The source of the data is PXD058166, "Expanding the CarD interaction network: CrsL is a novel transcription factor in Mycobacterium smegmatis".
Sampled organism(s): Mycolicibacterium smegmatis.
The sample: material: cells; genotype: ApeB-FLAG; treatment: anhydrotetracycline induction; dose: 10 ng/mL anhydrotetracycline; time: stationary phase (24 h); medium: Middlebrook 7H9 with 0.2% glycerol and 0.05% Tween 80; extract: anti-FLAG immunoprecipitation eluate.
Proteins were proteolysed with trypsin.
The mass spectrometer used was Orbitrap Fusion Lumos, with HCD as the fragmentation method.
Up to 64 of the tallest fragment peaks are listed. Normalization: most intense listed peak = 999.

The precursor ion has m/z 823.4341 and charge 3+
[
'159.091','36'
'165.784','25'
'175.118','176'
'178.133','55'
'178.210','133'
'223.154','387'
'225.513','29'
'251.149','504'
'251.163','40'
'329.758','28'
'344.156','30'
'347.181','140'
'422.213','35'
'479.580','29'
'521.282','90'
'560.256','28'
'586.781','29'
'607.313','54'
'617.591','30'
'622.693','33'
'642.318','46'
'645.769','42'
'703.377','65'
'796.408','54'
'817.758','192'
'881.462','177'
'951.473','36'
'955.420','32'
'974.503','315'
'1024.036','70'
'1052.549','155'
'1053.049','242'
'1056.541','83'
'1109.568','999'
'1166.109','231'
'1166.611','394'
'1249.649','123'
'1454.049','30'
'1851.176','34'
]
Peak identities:
  175.118 y1
  607.313 y5
  1249.649 y11
  703.377 y12++
  796.408 y14++
  881.462 y16++
  974.503 y17++
  1024.036 y18++
  1052.549 y19++
  1109.568 y20++
  1166.109 y21++
  251.149 b2
  422.213 b4
  521.282 b5
  344.156 y3-NH3
  347.181 b3-H2O
  223.154 a2
  817.758 precursor-NH3+++
  159.091 W immonium
  1053.049 y19++ isotope
  1166.611 y21++ isotope
Best hit: HLNGVWGLGERPGVFIEFVADR
Confidence: 99%
Modifications: none
Elemental formula: C114H170N32O30
Mass error: +1.8 ppm
Explained intensity: 85%
Backbone bonds with an ion: 11 of 21
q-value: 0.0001
Source protein: Probable M18 family aminopeptidase 2 (apeB, I7FLC6)
Residues: 168-189
Residues whose order the peaks leave open: G7-L8, G9-E10, P12-E17, F18-D21